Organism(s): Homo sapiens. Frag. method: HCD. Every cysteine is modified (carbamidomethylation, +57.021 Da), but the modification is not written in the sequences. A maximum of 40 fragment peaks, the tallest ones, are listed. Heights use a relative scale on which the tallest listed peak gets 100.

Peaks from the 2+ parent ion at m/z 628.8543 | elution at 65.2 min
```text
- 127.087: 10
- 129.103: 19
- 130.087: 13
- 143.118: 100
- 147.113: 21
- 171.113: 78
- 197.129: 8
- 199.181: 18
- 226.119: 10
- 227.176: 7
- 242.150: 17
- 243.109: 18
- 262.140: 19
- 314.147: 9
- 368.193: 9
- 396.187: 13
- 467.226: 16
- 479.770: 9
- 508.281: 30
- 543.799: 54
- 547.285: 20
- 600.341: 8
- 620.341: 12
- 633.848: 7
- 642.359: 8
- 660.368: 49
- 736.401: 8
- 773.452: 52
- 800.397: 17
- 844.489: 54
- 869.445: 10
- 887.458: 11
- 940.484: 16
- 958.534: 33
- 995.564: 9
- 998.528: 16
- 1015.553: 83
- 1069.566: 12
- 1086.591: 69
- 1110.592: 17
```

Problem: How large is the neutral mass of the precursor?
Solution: 1255.694 Da, found by subtracting 1.00728 from the m/z and multiplying the difference by 2.

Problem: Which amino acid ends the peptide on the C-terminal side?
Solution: Lysine, i.e. K.

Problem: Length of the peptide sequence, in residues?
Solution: It has 12 residues.

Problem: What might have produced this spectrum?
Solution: GLAGNAILREDK, 99%

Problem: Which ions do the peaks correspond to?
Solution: y1-H2O (129.10) | y1-NH3 (130.09) | a2 (143.12) | y1 (147.11) | b2 (171.11) | internal-IL-CO (199.18) | internal-IL (227.18) | b3 (242.15) | internal-AGN (243.11) | y2 (262.14) | internal-AGNA (314.15) | b5-NH3 (396.19) | b6-NH3 (467.23) | y8++ (479.77) | y9++ (508.28) | y10++ (543.80) | y4 (547.29) | y11++ (600.34) | prec-NH3++ (620.34) | y5-H2O (642.36) | y5 (660.37) | y6 (773.45) | y7 (844.49) | y8 (958.53) | b10 (995.56) | y9-NH3 (998.53) | y9 (1015.55) | y10-NH3 (1069.57) | y10 (1086.59) | b11 (1110.59)

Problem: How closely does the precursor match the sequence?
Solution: Since the calculated m/z is 628.8515, the error works out to +4.5 ppm.

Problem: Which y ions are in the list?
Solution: y1, y2, y4, y5, y6, y7, y8, y9, y10 and y11.

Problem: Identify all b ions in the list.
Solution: b2, b3, b10 and b11.

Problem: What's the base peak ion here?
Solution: The ion at m/z 143.118 is a2, corresponding to the first 2 residues (GL), charge 1+, minus CO.